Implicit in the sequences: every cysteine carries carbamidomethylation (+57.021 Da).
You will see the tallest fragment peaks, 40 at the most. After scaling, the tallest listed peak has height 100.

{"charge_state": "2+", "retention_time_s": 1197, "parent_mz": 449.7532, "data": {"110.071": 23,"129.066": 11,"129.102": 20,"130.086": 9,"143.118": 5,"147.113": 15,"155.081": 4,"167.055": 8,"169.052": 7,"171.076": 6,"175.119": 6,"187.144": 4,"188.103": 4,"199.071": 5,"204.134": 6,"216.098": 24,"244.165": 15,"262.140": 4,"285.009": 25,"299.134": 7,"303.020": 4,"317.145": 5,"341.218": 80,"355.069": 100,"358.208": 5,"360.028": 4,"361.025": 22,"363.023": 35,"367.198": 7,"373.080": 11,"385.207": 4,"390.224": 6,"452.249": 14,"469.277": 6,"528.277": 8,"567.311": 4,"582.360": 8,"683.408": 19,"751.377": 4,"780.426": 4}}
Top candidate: TNTIQPPK
Posterior probability: 99%
Monoisotopic mass: 897.4920 Da; Precursor mass error: -0.1 ppm; Share of listed intensity explained: 43%; Protein's organism: Phaffia rhodozyma; Stretches of unproven order: T1-N2
Labelled peaks: y1-H2O (129.102), y1-NH3 (130.086), y1 (147.113), a2 (188.103), b2-NH3 (199.071), b2 (216.098), y2 (244.165), b3-H2O (299.134), b3 (317.145), y3 (341.218), y7-H2O(2+) (390.224), y4-NH3 (452.249), y4 (469.277), y5 (582.360), y6 (683.408), y7-NH3 (780.426)

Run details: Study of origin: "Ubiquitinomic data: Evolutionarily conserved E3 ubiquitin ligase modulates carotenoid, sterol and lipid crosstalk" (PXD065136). The origin of the sample is Phaffia rhodozyma. Sample conditions: strain: CBS 6938; material: cells; time: 12 h culture; extract: K-ε-GG ubiquitin remnant peptide enrichment. Digest: trypsin. Instrument and fragmentation method: Q Exactive HF-X, HCD.